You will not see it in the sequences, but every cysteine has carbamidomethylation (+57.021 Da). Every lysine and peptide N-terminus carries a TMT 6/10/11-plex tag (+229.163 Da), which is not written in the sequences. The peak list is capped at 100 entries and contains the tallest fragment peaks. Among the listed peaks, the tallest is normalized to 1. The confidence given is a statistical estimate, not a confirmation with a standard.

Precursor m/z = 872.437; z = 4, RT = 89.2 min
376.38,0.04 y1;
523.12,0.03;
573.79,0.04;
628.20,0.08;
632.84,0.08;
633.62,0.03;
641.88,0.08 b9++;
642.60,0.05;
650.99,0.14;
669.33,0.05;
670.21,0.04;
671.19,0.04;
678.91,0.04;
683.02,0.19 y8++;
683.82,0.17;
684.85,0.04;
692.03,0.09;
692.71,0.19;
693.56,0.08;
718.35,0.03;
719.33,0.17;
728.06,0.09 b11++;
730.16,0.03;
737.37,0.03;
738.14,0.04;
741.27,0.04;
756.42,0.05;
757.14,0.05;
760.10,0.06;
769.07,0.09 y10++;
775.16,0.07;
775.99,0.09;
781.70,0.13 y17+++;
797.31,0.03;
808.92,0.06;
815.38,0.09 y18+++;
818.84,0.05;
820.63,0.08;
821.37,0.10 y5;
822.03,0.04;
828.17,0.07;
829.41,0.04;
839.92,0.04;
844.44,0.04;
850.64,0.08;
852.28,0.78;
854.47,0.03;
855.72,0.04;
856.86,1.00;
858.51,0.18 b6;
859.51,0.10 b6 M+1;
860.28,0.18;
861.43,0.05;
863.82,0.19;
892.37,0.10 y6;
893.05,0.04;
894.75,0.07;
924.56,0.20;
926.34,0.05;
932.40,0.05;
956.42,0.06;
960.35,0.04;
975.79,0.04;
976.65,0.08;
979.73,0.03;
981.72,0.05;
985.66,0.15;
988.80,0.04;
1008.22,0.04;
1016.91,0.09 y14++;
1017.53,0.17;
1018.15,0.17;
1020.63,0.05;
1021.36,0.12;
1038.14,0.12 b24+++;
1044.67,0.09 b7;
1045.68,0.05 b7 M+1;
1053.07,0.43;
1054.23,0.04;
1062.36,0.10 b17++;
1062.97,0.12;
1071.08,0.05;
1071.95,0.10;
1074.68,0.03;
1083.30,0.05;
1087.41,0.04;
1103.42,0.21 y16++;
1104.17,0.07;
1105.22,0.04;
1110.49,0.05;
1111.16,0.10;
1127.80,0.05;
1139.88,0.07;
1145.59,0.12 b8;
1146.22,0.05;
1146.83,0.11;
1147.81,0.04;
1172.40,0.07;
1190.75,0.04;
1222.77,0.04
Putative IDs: {"GEQQGEWTHTAGEFYGDKDAQM(ox)GIK": "almost certain, 99%"}
Chemical formula: C144[13C]12H235N36[15N]3O49S | Calculated monoisotopic mass: 3485.7130 Da | Bonds covered: 10 of 24 | Protein: Calnexin 1 (PAPYR_8154, A0ABQ8UFE8) | Residues: 81-105 | Protein's organism: Paratrimastix pyriformis | Measured neutral mass: 3485.719 Da | Order not shown by the fragments: G1-E6, T10-A11, G12-Y15, G16-D17, K18-D19, Q21-I24

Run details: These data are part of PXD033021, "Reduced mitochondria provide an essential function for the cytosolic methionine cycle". Taxon: Paratrimastix pyriformis. Experimental condition: material: cells; tmt channels: differential centrifugation subcellular fractions (LOPIT). Protease: trypsin. The fragmentation method was CID, and the measurements were made on Orbitrap Fusion. Fragment m/z values are accurate only to about 0.5.